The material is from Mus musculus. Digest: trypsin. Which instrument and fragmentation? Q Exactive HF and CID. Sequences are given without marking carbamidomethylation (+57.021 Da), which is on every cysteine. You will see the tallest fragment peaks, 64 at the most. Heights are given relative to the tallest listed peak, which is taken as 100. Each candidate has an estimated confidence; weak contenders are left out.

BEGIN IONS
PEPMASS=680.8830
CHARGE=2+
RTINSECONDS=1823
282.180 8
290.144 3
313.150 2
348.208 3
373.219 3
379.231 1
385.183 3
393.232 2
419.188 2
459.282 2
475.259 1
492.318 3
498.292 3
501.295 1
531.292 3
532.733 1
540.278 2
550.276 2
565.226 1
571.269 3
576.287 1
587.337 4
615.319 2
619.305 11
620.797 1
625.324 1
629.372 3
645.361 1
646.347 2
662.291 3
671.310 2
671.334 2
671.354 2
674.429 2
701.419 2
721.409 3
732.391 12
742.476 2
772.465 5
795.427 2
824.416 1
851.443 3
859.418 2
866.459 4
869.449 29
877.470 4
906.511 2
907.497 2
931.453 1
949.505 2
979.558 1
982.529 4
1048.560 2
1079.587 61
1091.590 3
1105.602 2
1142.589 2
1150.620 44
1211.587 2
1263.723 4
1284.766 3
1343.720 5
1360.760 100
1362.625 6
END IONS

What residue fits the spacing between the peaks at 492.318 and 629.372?
The step is 137.054; histidine (H) has residue mass 137.059 and matches it.

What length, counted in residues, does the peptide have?
Length: 12 residues.

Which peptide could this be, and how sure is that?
{"PIAPLHLSLEDR": "very high"}

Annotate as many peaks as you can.
290.144 = y2 | 419.188 = y3 | 619.305 = y5 | 732.391 = y6 | 869.449 = y7 | 982.529 = y8 | 1079.587 = y9 | 1150.620 = y10 | 1263.723 = y11 | 282.180 = b3 | 379.231 = b4 | 492.318 = b5 | 629.372 = b6 | 742.476 = b7 | 851.443 = y7-H2O | 531.292 = y9-H2O^2 | 1360.760 = parent

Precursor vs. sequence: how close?
We calculate m/z 680.8828, so the error is +0.3 ppm.

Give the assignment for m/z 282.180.
The peak at m/z 282.180 is the ion b3, which here means the first 3 residues (PIA), charge 1+.

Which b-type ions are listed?
b3, b4, b5, b6 and b7.